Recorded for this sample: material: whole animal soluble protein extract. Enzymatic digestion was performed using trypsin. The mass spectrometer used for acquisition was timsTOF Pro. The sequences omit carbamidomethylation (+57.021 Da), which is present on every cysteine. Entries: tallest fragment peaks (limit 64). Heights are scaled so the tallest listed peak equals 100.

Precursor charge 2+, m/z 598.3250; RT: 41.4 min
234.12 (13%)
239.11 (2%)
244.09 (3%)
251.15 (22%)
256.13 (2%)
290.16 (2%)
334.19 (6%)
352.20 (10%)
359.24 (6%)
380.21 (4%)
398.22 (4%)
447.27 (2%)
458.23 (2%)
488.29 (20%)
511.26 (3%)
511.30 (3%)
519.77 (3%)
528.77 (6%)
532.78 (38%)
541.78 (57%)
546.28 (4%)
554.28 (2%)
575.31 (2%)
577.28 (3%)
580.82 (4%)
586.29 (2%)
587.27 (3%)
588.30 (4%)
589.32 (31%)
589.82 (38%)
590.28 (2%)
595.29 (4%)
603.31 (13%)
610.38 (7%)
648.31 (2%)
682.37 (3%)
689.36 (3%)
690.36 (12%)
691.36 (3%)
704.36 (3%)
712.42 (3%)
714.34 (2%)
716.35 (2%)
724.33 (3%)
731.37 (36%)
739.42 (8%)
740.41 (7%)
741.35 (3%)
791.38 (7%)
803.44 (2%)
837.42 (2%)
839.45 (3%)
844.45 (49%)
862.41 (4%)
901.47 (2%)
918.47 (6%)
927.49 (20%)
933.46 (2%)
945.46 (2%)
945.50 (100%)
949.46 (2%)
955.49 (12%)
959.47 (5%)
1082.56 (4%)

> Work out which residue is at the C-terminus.
Arginine (R)

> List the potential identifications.
IHTLQDEIAR
P(correct): 0.99

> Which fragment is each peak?
359.24 y3 | 488.29 y4 | 603.31 y5 | 731.37 y6 | 844.45 y7 | 945.50 y8 | 1082.56 y9 | 541.78 y9^2+ | 251.15 b2 | 352.20 b3 | 586.29 y5-17 | 714.34 y6-17 | 927.49 y8-18 | 532.78 y9-18^2+ | 334.19 b3-18 | 447.27 b4-18 | 690.36 b6-18 | 933.46 b8-17 | 589.32 p-18^2+ | 239.11 int HT | 244.09 int QD | 458.23 int TLQD | 589.82 p-18^2+ isotope

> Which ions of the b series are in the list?
b2 and b3.

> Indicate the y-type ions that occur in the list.
y3, y4, y5, y6, y7, y8 and y9.